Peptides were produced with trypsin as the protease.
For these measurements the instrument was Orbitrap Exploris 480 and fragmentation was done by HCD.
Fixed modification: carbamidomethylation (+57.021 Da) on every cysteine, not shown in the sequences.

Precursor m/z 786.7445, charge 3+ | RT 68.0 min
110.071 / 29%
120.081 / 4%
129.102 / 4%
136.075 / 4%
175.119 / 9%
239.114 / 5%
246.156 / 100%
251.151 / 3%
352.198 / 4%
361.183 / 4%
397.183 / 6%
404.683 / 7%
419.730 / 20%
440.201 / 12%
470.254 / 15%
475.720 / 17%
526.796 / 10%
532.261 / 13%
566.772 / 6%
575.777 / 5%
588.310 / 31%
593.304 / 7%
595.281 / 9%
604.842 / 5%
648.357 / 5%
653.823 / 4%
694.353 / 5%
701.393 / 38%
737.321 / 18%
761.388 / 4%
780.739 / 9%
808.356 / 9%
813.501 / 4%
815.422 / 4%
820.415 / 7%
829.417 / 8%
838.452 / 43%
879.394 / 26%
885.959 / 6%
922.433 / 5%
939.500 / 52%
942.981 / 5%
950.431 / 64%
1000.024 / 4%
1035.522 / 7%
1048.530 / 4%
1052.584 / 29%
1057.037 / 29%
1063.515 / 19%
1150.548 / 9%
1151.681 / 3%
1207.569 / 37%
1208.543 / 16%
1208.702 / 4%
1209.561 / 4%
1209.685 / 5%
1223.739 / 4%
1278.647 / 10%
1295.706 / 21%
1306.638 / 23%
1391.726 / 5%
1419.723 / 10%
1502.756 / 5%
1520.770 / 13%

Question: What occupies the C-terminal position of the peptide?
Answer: R, arginine.

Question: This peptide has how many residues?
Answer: 22 residues.

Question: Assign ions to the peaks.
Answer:
175.119	y1+ +R
246.156	y2+ +A
361.183	y3+ +D
588.310	y5+ +NL
701.393	y6+ +I
838.452	y7+ +H
419.730	y7++
939.500	y8+ +T
470.254	y8++
1052.584	y9+ +L
526.796	y9++
604.842	y11++ +GV
1295.706	y12+ +S
648.357	y12++
397.183	b3+ +(-17.03)-QER
737.321	b6+ +PQD
808.356	b7+ +A
404.683	b7++
879.394	b8+ +A
440.201	b8++
950.431	b9+ +A
475.720	b9++
1063.515	b10+ +I
532.261	b10++
1150.548	b11+ +S
575.777	b11++
1207.569	b12+ +G
1306.638	b13+ +V
653.823	b13++
1419.723	b14+ +L
1520.770	b15+ +T
829.417	b16++ +H
885.959	b17++ +I
942.981	b18++ +N
1057.037	b20++ +LD
566.772	b11-H2O++
595.281	b12-H2O++
1502.756	b15-H2O+
820.415	b16-H2O++
1048.530	b20-NH3++
922.433	a9+
1035.522	a10+
1278.647	a13+
1391.726	a14+
780.739	precursor-H2O+++
239.114	int. TH
251.151	int. HI
352.198	int. LTH
110.071	imm. H

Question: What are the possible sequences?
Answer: (-17.03)-QERPQDAAAISGVLTHINLDAR
Match confidence: near certain
Other possibilities: -

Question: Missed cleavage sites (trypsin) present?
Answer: None were missed.

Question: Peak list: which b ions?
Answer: b3, b6, b7, b8, b9, b10, b11, b12, b13, b14, b15, b16, b17, b18 and b20.